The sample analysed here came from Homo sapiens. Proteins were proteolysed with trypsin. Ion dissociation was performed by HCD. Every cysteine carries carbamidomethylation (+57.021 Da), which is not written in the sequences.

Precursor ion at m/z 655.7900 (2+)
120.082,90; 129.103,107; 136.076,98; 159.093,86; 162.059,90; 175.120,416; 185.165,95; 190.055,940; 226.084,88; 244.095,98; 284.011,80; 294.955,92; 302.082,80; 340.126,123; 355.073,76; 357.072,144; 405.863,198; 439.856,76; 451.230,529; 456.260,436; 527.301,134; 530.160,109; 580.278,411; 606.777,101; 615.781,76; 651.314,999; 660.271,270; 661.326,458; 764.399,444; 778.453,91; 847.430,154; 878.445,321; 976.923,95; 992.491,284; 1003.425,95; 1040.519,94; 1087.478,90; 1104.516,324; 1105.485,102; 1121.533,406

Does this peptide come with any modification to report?
The answer is yes: acetylation on the N-terminus and oxidation on M1.

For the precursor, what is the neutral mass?
The expression (m/z − 1.00728) × 2 evaluates to 1309.565 Da.

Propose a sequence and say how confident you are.
[+42.0106]-M[+15.9949]ENNLAEFER (strong, 90%)

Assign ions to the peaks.
- 120.082: imm(F)
- 162.059: a_1
- 175.120: y_1
- 190.055: b_1
- 226.084: internal EN-H2O
- 244.095: internal EN
- 451.230: y_3
- 530.160: b_4-NH3
- 580.278: y_4
- 651.314: y_5
- 660.271: b_5
- 764.399: y_6
- 878.445: y_7
- 992.491: y_8
- 1121.533: y_9

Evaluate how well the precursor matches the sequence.
Expected m/z 655.7877; deviation +3.5 ppm.

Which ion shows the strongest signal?
Peak m/z 651.314 -> y_5: the last 5 residues (AEFER), charge 1+.